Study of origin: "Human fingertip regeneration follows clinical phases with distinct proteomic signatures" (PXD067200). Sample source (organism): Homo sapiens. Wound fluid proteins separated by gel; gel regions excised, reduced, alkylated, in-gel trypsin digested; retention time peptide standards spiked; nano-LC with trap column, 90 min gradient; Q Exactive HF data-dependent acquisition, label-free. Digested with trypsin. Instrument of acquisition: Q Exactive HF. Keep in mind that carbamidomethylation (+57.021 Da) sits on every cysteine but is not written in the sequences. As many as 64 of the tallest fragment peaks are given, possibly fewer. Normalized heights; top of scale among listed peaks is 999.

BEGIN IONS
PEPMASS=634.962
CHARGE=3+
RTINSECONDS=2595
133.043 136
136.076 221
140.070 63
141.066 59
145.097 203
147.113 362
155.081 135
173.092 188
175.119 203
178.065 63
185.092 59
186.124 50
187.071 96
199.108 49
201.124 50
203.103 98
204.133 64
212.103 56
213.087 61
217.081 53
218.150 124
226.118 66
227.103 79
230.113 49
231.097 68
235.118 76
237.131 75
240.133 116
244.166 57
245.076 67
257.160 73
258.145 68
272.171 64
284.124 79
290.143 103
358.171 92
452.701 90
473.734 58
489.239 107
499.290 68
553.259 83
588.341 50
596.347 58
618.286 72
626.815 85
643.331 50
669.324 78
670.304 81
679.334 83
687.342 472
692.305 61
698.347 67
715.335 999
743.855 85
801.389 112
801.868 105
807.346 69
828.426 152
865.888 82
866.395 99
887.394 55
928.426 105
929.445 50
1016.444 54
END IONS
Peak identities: y6 = 715.335 | a2 = 145.097 | y1 = 175.119 | b2 = 173.092 | y7 = 828.426 | b2-H2O = 155.081 | y14++ = 801.389 | y4 = 489.239 | y15++ iso1 = 866.395 | y6++ = 358.171 | y13++ = 743.855 | y12++ = 679.334 | y15++ = 865.888 | b3-H2O = 284.124 | y5 = 618.286 | int(EQKI) = 499.290
Proposed sequence: ATEDEGSEQKIPEAT[+27.9949]NR, 85% / another sequence or form, 15%
Mods: formylation on T15 | Molecular formula: C76H123N23O34 | Intensity explained: 39% | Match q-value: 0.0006 | Protein: Antithrombin-III (SERPINC1, P01008) | Species: Homo sapiens | Measured neutral mass: 1901.864 Da | Residues the ladder does not order: A1-T2, G6-K10, A14-N16